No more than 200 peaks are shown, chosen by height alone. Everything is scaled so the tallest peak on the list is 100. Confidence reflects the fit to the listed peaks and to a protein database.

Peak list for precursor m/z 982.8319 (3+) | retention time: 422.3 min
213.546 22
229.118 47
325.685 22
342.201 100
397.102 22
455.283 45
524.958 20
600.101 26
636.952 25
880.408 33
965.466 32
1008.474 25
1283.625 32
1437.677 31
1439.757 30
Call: EVLLPTGLDVMDLLLNSDQDTFENVR, 0.60; something unlisted, 0.40
Precursor neutral mass: 2945.474 Da
Peak labels:
b3: 342.201
b2: 229.118
b4: 455.283
y7: 880.408
y12: 1437.677
y8: 1008.474

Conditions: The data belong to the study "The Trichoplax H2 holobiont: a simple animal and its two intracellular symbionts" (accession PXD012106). Sample: Trichoplax sp. H2. Sample conditions: material: whole animals. The protein sample was treated with trypsin for digestion. Precursors were fragmented using HCD; instrument: Q Exactive.